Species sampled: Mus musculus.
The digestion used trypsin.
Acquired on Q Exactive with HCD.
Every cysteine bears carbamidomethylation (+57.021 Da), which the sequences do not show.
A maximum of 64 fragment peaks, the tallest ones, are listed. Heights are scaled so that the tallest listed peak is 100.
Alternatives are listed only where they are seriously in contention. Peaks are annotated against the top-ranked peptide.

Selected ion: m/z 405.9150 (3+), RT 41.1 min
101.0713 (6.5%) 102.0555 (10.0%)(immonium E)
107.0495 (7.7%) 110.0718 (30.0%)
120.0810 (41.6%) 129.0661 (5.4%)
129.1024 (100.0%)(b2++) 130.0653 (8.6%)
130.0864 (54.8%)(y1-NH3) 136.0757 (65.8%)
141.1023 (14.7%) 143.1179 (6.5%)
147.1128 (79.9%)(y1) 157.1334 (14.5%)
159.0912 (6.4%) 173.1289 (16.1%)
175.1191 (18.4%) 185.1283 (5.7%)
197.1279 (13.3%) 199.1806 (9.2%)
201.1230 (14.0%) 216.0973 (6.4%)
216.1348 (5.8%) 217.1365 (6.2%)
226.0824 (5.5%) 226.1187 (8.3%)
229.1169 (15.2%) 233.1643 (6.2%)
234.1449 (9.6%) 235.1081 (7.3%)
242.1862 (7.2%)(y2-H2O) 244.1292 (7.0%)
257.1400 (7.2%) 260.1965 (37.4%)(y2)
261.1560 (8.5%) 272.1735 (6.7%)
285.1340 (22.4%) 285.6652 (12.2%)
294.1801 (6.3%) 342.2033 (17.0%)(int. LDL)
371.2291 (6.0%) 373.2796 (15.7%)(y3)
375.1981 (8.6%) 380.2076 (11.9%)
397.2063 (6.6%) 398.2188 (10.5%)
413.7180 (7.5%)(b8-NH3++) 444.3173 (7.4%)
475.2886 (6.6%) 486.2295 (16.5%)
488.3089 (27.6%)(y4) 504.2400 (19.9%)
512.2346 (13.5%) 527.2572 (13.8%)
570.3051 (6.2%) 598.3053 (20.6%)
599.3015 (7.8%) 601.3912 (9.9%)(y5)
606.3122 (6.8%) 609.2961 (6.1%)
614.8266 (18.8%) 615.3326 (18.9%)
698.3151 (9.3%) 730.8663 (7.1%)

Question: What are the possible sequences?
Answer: KKTEGALDLLK, confident

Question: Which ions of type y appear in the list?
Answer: y1, y2, y3, y4 and y5.

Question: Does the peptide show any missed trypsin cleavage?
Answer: The sequence shows 2: after K1 and K2.

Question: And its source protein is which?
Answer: Transcription elongation factor A protein 3 (Tcea3, P23881), residues 21 to 31.

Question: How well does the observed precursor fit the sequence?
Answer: Expected m/z 405.9151; deviation -0.2 ppm.